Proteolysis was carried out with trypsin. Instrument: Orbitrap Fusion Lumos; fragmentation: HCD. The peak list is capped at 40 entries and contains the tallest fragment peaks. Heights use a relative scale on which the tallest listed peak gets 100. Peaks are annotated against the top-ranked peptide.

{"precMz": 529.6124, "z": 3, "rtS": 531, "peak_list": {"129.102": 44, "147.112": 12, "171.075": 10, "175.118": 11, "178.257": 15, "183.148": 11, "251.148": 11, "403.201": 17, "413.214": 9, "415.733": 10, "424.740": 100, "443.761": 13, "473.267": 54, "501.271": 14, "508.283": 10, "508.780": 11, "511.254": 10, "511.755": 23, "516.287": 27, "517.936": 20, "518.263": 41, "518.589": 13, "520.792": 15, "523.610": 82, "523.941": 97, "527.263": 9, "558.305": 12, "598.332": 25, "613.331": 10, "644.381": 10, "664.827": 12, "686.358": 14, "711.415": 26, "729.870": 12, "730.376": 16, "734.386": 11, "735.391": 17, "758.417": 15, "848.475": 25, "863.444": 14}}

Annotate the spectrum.
175.118  y1 +R
403.201  y3 +NN
516.287  y4 +I
644.381  y5 +K
758.417  y6 +N
443.761  y7^2 +K
508.283  y8^2 +E
686.358  y11^2 +EQV
729.870  y12^2 +S
613.331  y10-NH3^2
527.263  b9-H2O^2
523.610  precursor-H2O^3
523.941  precursor-NH3^3
508.780  y8^2+i
730.376  y12^2+i

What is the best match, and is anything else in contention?
QSEQVEKNKINNR (prob. 0.99)

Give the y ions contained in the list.
y1, y3, y4, y5, y6, y7, y8, y11 and y12.

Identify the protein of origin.
Clathrin light chain B (Cltb, Q6IRU5), residues 143 to 155.

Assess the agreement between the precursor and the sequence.
m/z calculated: 529.6130. Resulting error: -1.2 ppm.

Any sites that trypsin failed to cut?
After K7 and K9; 2 in total.